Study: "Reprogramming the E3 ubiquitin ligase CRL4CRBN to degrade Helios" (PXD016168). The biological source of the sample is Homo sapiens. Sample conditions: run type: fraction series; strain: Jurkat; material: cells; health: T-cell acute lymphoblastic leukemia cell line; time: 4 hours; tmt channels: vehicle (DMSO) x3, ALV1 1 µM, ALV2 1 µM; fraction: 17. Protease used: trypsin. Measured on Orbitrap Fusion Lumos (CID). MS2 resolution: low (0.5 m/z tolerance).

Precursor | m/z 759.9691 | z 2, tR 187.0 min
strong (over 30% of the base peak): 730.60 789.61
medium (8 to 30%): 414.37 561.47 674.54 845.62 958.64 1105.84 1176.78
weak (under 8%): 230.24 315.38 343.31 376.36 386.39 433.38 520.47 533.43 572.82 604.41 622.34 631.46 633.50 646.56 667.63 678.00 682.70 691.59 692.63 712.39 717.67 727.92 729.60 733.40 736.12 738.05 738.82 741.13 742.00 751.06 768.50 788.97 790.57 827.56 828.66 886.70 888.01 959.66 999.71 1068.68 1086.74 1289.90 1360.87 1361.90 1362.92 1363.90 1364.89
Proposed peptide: [TMT6plex]-LAFLDPISGK[TMT6plex]
Certainty: 99%
Also possible: -
PTMs: a TMT 6/10/11-plex tag on the N-terminus and a TMT 6/10/11-plex tag on K10; Error: +0.9 ppm; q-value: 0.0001; Protein: Bromodomain and WD repeat-containing protein 3 (BRWD3, Q6RI45); Residues: 1005-1014; Residues whose order the peaks leave open: none
Labelled peaks:
y1: 376.36
y2: 433.38
y3: 520.47
y4: 633.50
y5: 730.60
y6: 845.62
y7: 958.64
y8: 1105.84
y9: 1176.78
b1: 343.31
b2: 414.37
b3: 561.47
b4: 674.54
b5: 789.61
b7: 999.71
b8: 1086.74
b8-H2O: 1068.68
a1: 315.38
a2: 386.39
a3: 533.43
precursor-H2O++: 751.06
b5 isotope: 790.57
y7 isotope: 959.66